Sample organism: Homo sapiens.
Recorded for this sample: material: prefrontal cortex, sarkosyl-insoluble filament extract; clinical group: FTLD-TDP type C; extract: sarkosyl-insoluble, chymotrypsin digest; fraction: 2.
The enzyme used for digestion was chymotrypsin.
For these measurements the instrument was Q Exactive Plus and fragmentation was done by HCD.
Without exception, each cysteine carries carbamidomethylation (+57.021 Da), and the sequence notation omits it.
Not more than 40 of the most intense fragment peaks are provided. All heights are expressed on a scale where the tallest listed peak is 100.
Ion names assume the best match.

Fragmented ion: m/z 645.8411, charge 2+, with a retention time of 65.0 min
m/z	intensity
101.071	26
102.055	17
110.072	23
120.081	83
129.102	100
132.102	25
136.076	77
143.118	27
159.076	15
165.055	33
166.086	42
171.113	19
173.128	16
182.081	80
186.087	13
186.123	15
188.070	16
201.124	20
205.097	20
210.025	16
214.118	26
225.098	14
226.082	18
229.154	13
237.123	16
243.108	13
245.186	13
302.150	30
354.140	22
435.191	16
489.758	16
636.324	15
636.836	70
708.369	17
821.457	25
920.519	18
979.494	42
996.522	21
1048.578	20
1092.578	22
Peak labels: 101.071 a1; 102.055 imm(E); 136.076 imm(Y); 143.118 internal-GL-CO; 171.113 internal-GL; 182.081 y1; 225.098 b2-H2O; 226.082 b2-NH3; 243.108 b2; 354.140 b3-NH3; 489.758 b9-H2O^2; 636.836 prec-H2O^2; 708.369 y6; 821.457 y7; 920.519 y8; 979.494 b9-NH3; 996.522 b9; 1048.578 y9; 1092.578 b10-NH3
First choice: QNQVLREAGLY [99%]
Molecular formula: C56H91N17O18; Theoretical neutral mass: 1289.6728 Da; Error: -4.0 ppm; Share of listed intensity explained: 50%; Backbone bonds with an ion: 6 of 10; Protein's organism: Homo sapiens; Order taken from the database: Q1-N2, R6-G9